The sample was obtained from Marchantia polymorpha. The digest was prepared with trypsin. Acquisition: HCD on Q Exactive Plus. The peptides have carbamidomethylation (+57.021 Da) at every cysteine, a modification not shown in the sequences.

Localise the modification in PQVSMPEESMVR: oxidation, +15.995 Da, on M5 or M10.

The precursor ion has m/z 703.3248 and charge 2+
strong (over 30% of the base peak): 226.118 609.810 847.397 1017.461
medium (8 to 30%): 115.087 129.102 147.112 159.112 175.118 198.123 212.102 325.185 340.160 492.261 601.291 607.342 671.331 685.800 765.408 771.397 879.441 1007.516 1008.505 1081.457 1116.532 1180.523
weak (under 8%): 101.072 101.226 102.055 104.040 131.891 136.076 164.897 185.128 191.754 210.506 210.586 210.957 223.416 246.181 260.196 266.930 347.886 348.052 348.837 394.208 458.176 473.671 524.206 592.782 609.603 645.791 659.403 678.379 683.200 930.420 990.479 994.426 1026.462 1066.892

The site of modification is M5; the peptide is PQVSM[+15.9949]PEESMVR. Fits M5, not M10: y4 at 492.261 and y7 at 847.397.

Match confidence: 99%
Peak labels: 175.12 (y1); 492.26 (y4); 847.40 (y7); 994.43 (y8); 1081.46 (y9); 1180.52 (y10); 226.12 (b2); 325.19 (b3); 1017.46 (y9-CH4SO); 1116.53 (y10-CH4SO); 645.79 (y11-H2O²⁺); 394.21 (b4-H2O); 198.12 (a2); 101.07 (imm(Q)); 102.06 (imm(E))
Probably co-isolated: SVPNQNSAPSYIK (2+, m/z 702.86): 147.11 (y1); 260.20 (y2); 607.34 (y5); 678.38 (y6); 765.41 (y7); 1007.52 (y9)